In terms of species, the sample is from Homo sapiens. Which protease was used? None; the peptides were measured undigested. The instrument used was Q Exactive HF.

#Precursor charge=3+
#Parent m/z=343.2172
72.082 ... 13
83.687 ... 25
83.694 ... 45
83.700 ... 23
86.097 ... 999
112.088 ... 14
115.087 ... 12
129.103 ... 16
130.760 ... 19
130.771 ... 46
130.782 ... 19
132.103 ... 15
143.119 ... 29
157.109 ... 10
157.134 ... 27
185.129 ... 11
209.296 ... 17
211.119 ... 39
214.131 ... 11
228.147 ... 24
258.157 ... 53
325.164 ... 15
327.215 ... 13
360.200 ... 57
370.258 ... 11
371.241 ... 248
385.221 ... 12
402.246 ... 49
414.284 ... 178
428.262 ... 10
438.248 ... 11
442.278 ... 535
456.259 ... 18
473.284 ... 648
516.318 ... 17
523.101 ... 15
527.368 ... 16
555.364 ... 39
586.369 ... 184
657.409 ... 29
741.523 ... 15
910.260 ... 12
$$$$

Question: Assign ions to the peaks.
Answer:
imm. L/I	86.097
imm. R-NH3	112.088
y1	132.103
internal-LA-CO	157.134
internal-LA	185.129
internal-AR	228.147
b2	258.157
b3	371.241
y3-NH3	385.221
y3	402.246
a4	414.284
b4	442.278
y4-NH3	456.259
y4	473.284
a5	527.368
b5	555.364
y5	586.369
y6	657.409

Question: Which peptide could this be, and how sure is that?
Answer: RTLAIARNL
Probability correct: 0.99